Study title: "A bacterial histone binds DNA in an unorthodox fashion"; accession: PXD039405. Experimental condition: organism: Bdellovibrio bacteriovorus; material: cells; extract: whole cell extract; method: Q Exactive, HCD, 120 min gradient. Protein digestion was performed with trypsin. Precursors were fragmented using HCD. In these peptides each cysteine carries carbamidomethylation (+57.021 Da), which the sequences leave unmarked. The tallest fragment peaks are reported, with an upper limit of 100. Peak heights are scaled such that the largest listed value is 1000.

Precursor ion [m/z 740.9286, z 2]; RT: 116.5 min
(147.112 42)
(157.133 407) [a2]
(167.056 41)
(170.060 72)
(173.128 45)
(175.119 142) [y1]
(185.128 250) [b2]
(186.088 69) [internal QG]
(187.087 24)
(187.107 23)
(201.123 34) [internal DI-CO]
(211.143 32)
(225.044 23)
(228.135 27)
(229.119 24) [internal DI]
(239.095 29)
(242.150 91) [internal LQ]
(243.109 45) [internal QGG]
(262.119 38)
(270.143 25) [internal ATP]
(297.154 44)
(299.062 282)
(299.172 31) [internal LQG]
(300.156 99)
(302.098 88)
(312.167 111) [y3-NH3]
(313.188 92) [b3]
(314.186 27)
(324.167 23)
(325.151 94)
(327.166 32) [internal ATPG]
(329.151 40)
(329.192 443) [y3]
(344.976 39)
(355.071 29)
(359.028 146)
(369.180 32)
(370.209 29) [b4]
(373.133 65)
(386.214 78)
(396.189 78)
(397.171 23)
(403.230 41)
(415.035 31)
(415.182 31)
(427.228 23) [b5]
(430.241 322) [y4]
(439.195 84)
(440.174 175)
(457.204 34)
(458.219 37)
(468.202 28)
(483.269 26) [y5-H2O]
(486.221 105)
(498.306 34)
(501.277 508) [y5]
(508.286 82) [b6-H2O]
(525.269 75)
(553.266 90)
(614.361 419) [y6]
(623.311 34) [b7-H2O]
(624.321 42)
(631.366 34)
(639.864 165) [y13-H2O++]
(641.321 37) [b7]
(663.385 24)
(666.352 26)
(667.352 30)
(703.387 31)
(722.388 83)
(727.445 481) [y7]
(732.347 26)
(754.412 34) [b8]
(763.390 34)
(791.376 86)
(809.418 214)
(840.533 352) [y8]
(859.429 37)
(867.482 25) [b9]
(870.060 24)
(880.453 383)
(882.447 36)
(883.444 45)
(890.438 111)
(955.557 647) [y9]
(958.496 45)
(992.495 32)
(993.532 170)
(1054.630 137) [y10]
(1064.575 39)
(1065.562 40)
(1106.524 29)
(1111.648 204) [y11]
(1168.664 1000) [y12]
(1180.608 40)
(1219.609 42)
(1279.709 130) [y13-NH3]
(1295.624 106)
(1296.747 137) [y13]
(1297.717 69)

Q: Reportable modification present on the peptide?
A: No, none to report.

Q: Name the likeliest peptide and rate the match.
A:
1. ALQGGVDILIATPGR - 0.99

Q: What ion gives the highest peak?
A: The m/z 1168.664 peak is y12, meaning the last 12 residues (GGVDILIATPGR), charge 1+.

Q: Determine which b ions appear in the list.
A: b2, b3, b4, b5, b7, b8 and b9.

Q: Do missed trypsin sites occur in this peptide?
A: None.

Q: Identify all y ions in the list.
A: y1, y3, y4, y5, y6, y7, y8, y9, y10, y11, y12 and y13.